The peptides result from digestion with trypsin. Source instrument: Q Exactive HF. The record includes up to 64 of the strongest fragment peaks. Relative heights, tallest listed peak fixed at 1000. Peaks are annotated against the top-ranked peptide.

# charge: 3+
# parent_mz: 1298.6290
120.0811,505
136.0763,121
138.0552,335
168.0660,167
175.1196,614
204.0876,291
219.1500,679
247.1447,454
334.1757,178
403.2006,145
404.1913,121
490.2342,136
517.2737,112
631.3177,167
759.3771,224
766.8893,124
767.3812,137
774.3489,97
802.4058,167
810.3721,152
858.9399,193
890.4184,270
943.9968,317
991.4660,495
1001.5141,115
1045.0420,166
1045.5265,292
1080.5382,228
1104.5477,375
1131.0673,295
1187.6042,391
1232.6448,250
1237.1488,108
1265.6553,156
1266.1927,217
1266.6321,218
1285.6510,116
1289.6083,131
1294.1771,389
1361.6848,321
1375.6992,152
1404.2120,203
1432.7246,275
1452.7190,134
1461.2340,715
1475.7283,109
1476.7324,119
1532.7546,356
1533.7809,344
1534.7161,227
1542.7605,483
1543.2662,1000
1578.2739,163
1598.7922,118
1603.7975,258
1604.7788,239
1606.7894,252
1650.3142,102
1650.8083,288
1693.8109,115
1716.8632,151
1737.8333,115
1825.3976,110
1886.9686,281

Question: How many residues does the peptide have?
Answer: It has 39 residues.

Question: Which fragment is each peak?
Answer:
175.1196,y1
404.1913,y3
517.2737,y4
631.3177,y5
759.3771,y6
890.4184,y7
991.4660,y8
1104.5477,y9
1232.6448,y10
1361.6848,y11
1475.7283,y12
1532.7546,y13
766.8893,y13 2+
1603.7975,y14
802.4058,y14 2+
1716.8632,y15
858.9399,y15 2+
1886.9686,y17
943.9968,y17 2+
1001.5141,y18 2+
1080.5382,y20 2+
1131.0673,y21 2+
1187.6042,y22 2+
1237.1488,y23 2+
1265.6553,y24 2+
1294.1771,y25 2+
1375.6992,y26 2+
1404.2120,y27 2+
1432.7246,y28 2+
1461.2340,y29 2+
1542.7605,y30 2+
1578.2739,y31 2+
1606.7894,y32 2+
1650.3142,y33 2+
1693.8109,y34 2+
247.1447,b2
334.1757,b3
810.3721,b9
1285.6510,y25-NH3 2+
1452.7190,y29-NH3 2+
1533.7809,y30-H2O 2+
403.2006,b4-H2O
490.2342,b5-H2O
219.1500,a2
120.0811,Imm-F
136.0763,Imm-Y
1476.7324,y12 M+1
1543.2662,y30 2+ M+1
1650.8083,y33 2+ M+1

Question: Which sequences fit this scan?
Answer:
1. FVSSSSSGAYGGGYGGVLTASDGLLAGNEKLTMQNLNDR (confidence 0.99)

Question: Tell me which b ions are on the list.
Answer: b2, b3 and b9.

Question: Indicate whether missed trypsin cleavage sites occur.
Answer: Yes, 1; the enzyme did not cut after K30.